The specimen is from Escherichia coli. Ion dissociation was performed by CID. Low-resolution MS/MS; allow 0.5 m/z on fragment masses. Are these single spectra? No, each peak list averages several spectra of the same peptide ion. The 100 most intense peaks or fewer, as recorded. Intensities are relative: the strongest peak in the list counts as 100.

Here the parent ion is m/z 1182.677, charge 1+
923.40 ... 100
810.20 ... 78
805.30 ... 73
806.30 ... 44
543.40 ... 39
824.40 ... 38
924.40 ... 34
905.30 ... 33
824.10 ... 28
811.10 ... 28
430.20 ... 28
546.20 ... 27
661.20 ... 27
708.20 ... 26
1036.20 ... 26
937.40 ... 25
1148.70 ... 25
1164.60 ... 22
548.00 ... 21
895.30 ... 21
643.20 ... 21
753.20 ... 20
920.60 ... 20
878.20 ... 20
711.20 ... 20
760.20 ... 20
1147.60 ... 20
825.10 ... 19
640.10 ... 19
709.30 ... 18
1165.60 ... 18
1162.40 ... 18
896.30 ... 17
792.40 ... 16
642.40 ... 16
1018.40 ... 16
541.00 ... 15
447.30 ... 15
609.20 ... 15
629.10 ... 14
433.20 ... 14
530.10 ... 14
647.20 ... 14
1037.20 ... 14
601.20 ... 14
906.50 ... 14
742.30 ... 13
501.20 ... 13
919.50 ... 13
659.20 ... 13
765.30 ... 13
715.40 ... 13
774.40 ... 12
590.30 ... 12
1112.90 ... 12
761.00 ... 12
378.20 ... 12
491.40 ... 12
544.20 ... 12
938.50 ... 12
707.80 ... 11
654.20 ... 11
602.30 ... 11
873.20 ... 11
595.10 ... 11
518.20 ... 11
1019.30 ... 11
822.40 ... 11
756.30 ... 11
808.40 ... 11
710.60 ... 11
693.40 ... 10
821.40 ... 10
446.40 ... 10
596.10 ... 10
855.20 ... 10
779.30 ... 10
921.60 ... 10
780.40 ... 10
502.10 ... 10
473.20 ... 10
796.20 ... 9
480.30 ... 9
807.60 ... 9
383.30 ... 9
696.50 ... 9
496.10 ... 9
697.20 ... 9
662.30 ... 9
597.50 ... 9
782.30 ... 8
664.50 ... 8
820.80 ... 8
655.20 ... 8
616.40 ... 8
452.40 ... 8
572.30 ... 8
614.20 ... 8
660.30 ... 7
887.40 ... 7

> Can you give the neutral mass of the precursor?
From (m/z − 1.00728) × 1 we get 1181.670 Da.

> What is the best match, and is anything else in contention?
YVDYVLGILK (0.99)

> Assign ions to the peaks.
430.20: y4
543.40: y5
640.10: b5
642.40: y6
753.20: b6
782.30: a7
805.30: y7
806.30: y7 M+1
810.20: b7
811.10: b7 M+1
905.30: b8-H2O
923.40: b8
924.40: b8 M+1
1018.40: b9-H2O
1019.30: b9-H2O M+1